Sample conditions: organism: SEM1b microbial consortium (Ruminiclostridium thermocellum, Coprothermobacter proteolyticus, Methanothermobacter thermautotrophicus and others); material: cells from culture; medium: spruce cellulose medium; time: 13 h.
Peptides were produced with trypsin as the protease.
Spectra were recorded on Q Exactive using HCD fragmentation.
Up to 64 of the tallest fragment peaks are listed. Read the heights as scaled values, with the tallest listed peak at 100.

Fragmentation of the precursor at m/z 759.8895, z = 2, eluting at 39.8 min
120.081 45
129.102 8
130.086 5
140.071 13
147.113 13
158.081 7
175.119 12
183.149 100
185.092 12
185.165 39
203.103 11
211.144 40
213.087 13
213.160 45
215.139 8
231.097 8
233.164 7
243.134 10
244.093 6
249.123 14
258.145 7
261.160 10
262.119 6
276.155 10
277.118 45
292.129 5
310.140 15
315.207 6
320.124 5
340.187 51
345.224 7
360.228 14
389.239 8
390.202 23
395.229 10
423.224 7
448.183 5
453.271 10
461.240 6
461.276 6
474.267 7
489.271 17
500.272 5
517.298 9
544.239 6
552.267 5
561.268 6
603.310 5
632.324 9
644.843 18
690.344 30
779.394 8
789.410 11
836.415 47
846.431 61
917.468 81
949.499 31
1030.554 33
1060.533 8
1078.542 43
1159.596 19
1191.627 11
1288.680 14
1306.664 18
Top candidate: ETPIELGFDQIEK
Estimated probability: 99%
Mods: none
Theoretical neutral mass: 1517.7613 Da
Backbone bonds with an ion: 11 of 12
Precursor neutral mass: 1517.764 Da
Assigned peaks:
120.081 45 immonium F
129.102 8 y1-H2O
130.086 5 y1-NH3
140.071 13 unknown
147.113 13 y1
158.081 7 unknown
175.119 12 unknown
183.149 100 unknown
185.092 12 unknown
185.165 39 unknown
203.103 11 a2
211.144 40 unknown
213.087 13 b2-H2O
213.160 45 unknown
215.139 8 unknown
231.097 8 b2
233.164 7 unknown
243.134 10 unknown
244.093 6 unknown
249.123 14 unknown
258.145 7 y2-H2O
261.160 10 unknown
262.119 6 unknown
276.155 10 y2
277.118 45 unknown
292.129 5 unknown
310.140 15 b3-H2O
315.207 6 unknown
320.124 5 int. GFD
340.187 51 int. PIE
345.224 7 unknown
360.228 14 unknown
389.239 8 y3
390.202 23 y6²⁺
395.229 10 unknown
423.224 7 b4-H2O
448.183 5 int. GFDQ
453.271 10 int. PIEL
461.240 6 unknown
461.276 6 unknown
474.267 7 unknown
489.271 17 unknown
500.272 5 y4-NH3
517.298 9 y4
544.239 6 unknown
552.267 5 b5-H2O
561.268 6 unknown
603.310 5 unknown
632.324 9 y5
644.843 18 y11²⁺
690.344 30 unknown
779.394 8 y6
789.410 11 unknown
836.415 47 y7
846.431 61 unknown
917.468 81 unknown
949.499 31 y8
1030.554 33 unknown
1060.533 8 y9-H2O
1078.542 43 y9
1159.596 19 unknown
1191.627 11 y10
1288.680 14 y11
1306.664 18 unknown